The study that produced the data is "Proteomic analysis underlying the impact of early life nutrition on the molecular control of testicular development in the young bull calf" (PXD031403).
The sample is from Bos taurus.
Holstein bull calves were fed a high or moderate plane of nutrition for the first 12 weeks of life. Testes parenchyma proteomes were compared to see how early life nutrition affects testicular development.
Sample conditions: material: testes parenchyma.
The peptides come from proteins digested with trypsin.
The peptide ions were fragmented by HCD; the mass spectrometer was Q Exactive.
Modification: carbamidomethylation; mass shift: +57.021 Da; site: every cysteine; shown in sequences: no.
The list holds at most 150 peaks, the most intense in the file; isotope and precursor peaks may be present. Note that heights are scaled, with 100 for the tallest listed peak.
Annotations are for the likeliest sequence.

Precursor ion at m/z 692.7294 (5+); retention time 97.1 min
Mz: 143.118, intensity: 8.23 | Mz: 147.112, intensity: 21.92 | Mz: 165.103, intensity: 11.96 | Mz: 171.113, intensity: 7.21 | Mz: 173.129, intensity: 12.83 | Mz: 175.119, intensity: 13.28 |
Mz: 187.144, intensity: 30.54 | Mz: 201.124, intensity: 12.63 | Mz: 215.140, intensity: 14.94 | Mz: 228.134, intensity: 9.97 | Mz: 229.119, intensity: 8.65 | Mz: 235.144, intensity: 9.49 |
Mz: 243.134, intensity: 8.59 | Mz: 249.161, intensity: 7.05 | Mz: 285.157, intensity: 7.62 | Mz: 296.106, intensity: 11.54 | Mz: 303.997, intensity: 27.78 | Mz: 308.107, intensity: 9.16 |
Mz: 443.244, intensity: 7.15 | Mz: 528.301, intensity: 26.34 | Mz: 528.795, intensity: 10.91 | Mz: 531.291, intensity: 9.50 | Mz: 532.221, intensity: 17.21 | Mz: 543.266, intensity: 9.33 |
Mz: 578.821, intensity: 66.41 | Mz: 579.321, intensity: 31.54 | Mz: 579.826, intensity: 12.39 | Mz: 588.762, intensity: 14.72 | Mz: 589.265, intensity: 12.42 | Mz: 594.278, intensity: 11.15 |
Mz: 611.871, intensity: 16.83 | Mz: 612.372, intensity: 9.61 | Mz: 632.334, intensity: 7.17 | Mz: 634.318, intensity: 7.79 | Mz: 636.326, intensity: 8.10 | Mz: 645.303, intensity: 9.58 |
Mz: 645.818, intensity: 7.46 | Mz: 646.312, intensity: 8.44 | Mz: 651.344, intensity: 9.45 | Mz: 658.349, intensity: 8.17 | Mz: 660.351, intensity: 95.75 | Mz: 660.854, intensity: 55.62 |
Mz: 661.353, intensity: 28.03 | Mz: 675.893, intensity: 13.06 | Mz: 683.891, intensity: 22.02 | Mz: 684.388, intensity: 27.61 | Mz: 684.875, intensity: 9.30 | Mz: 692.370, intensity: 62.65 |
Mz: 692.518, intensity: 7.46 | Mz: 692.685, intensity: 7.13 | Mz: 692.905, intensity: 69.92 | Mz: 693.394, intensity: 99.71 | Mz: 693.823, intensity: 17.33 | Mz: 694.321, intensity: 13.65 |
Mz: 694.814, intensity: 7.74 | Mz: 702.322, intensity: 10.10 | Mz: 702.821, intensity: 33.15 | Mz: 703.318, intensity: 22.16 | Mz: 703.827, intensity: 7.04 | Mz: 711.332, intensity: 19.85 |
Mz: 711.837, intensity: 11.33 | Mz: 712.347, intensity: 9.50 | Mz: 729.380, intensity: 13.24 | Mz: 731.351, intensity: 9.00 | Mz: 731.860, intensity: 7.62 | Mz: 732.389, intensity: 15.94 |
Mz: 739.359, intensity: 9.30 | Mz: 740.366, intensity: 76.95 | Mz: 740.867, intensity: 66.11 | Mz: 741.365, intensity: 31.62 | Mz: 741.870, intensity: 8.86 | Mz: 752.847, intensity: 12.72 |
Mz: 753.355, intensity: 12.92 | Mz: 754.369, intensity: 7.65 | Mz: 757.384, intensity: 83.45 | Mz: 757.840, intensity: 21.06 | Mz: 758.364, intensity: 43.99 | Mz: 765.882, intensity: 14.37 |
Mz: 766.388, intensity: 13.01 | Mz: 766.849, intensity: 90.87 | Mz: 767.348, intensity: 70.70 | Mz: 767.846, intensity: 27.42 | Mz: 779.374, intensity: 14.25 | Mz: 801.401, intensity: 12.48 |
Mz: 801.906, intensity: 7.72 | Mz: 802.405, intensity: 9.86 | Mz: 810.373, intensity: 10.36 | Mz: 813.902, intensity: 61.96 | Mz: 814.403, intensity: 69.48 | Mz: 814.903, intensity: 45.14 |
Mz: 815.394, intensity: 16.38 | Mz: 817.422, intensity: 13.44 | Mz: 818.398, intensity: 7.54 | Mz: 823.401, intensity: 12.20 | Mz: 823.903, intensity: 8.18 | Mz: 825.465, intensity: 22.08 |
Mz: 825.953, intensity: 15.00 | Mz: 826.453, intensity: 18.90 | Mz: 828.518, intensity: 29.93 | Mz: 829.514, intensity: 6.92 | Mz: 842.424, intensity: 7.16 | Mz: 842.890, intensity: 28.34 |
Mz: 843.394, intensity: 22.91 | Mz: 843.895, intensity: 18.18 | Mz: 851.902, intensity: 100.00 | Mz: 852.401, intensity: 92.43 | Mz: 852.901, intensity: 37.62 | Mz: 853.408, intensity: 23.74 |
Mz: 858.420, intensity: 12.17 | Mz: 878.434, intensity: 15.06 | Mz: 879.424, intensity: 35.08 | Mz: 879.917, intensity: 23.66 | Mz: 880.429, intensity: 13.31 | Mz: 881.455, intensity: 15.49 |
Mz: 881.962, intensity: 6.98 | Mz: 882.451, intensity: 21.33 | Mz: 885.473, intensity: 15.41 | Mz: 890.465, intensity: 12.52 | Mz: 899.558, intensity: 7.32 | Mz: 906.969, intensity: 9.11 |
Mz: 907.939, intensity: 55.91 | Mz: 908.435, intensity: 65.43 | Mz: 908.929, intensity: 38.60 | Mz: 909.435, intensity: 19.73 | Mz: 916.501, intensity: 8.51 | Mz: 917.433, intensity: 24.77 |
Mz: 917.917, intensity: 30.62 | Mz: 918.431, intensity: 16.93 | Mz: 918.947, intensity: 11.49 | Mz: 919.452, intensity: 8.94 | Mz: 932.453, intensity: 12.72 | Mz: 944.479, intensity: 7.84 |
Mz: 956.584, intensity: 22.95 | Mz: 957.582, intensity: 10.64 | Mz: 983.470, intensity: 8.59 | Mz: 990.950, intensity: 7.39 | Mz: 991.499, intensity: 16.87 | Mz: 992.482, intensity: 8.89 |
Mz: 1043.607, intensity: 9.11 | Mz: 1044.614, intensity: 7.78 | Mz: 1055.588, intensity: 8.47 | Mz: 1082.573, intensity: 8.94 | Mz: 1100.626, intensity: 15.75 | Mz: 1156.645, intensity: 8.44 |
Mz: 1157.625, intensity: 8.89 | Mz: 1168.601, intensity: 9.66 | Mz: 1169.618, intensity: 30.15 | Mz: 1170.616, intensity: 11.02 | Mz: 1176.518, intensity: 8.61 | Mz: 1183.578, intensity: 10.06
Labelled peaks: 851.902 b15²⁺ | 660.351 y11²⁺ | 852.401 b15²⁺+i | 766.849 b13²⁺ | 757.384 y6 | 740.366 y12²⁺ | 767.348 b13²⁺+i | 814.403 y13²⁺+i | 578.821 y10²⁺ | 740.867 y12²⁺+i | 908.435 y15²⁺+i | 813.902 y13²⁺ | 907.939 y15²⁺ | 660.854 y11²⁺+i | 814.903 y13²⁺+2i | 908.929 y15²⁺+2i | 852.901 b15²⁺+2i | 879.424 y14²⁺ | 702.821 b12²⁺ | 741.365 y12²⁺+2i | 579.321 y10²⁺+i | 842.890 b15-H2O²⁺ | 661.353 y11²⁺+2i | 767.846 b13²⁺+2i | 528.301 y9²⁺ | 917.433 b16²⁺ | 853.408 b15²⁺+3i | 843.394 b15-H2O²⁺+i | 703.318 b12²⁺+i | 757.840 b13-H2O²⁺ | 909.435 y15²⁺+3i | 843.895 b15-H2O²⁺+2i | 532.221 b9²⁺ | 885.473 y7 | 588.762 b10²⁺ | 175.119 y1 | 201.124 ID-CO internal | 589.265 b10²⁺+i | 579.826 y10²⁺+2i | 823.401 b14²⁺ | 228.134 QV internal | 645.303 b11²⁺ | 531.291 y4 | 651.344 y11-H2O²⁺ | 308.107 FC internal | 741.870 y12²⁺+3i | 229.119 ID internal | 1176.518 b10 | 1055.588 y9 | 1156.645 y10 | 143.118 IG-CO internal | 823.903 b14²⁺+i | 990.950 b17²⁺ | 171.113 IG internal | 443.244 y7²⁺
Rank 1: EGSSHNWQHIIDQIGMFCYTGLKPEQVER (99%)
Molecular formula: C151H227N43O47S2
Mass error: -0.9 ppm
Protein: Aspartate aminotransferase, mitochondrial (GOT2, P12344)
Location: 365-393
Taxon: Bos taurus
Measured neutral mass: 3458.611 Da
Order not fixed by the main ion series: E1-H9, G21-L22, P24-E25, Q26-E28